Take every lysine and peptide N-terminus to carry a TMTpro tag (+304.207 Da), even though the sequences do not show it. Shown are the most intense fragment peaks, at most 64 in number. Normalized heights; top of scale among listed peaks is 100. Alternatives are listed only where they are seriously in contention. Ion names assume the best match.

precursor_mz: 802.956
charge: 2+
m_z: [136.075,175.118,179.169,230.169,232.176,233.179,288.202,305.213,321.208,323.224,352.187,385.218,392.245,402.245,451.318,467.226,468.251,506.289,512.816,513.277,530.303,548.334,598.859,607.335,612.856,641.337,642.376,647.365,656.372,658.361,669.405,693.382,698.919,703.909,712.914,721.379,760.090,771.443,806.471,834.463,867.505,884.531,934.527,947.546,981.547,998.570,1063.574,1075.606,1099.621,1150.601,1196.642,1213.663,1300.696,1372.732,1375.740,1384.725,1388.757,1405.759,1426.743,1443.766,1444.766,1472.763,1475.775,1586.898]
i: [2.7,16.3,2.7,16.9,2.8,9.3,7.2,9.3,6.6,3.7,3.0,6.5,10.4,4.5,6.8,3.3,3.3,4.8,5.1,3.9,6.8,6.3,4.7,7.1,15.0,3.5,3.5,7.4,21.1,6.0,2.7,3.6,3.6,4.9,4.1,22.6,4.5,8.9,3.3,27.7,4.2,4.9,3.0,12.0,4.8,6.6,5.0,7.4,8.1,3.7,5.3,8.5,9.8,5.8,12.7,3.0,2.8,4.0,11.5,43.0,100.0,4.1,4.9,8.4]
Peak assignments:
- y1 +R, 175.118
- y2 +L, 288.202
- y3 +N, 402.245
- y4 +Q, 530.303
- y5 +Q, 658.361
- y6 +L, 771.443
- y7 +L, 884.531
- y8 +N, 998.570
- y9 +T, 1099.621
- y10 +N, 1213.663
- b1 +S, 392.245
- b2 +N, 506.289
- b3 +T, 607.335
- b4 +N, 721.379
- b5 +L, 834.463
- b6 +L, 947.546
- b7 +Q, 1075.606
- y3-NH3, 385.218
- y4-NH3, 513.277
- y5-NH3, 641.337
- y7-NH3, 867.505
- y8-NH3, 981.547
- y10-NH3, 1196.642
- a4, 693.382
- a5, 806.471
- tag ion, 305.213
Candidates, best first: {"SNTNLLQQNLR": "99%"}
PTMs: only the fixed ones
Monoisotopic mass: 1603.8967 Da
Share of listed intensity explained: 37%
Backbone bonds with an ion: 10 of 10
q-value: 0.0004
Protein match: Dedicator of cytokinesis protein 1 (Dock1, Q8BUR4)
Residues: 627-637
Species: Mus musculus
Measured neutral mass: 1603.897 Da
Stretches of unproven order: none

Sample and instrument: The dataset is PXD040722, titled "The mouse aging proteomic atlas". Derived from Mus musculus. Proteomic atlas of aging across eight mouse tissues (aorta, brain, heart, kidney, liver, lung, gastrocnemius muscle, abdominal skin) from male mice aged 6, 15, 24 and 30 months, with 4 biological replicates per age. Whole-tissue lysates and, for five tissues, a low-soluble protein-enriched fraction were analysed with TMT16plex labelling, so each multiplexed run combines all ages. The sample: strain: C57BL/6J; genotype: wild type; mixed in run: ages 6, 15, 24 and 30 months. Peptides were produced with trypsin as the protease. Instrument of acquisition: Orbitrap Fusion Lumos.